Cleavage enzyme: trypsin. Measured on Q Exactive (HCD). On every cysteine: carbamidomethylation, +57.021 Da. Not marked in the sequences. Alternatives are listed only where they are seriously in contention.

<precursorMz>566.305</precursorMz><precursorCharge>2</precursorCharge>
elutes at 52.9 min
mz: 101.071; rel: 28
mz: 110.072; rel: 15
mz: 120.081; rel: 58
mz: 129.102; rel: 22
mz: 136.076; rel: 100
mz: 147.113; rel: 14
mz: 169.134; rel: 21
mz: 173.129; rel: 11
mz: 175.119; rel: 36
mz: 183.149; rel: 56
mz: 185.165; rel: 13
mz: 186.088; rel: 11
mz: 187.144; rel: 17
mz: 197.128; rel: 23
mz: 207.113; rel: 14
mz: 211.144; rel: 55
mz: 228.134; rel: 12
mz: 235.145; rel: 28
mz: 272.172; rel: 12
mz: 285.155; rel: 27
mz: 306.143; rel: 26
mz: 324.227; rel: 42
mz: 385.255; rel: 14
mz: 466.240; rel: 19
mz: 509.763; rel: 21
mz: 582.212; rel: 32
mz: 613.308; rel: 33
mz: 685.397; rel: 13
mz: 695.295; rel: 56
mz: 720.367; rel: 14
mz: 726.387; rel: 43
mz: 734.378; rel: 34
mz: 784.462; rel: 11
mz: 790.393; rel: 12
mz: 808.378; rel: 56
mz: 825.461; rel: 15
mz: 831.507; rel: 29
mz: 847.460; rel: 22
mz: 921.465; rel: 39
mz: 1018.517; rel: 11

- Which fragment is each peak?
  175.119 [y1], 183.149 [a2], 211.144 [b2], 324.227 [b3], 509.763 [y8^2], 582.212 [y4], 695.295 [y5], 808.378 [y6], 921.465 [y7], 1018.517 [y8]

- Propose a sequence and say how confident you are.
  1. LPLLLSCCR | confident, 99%

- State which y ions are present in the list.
  y1, y4, y5, y6, y7 and y8.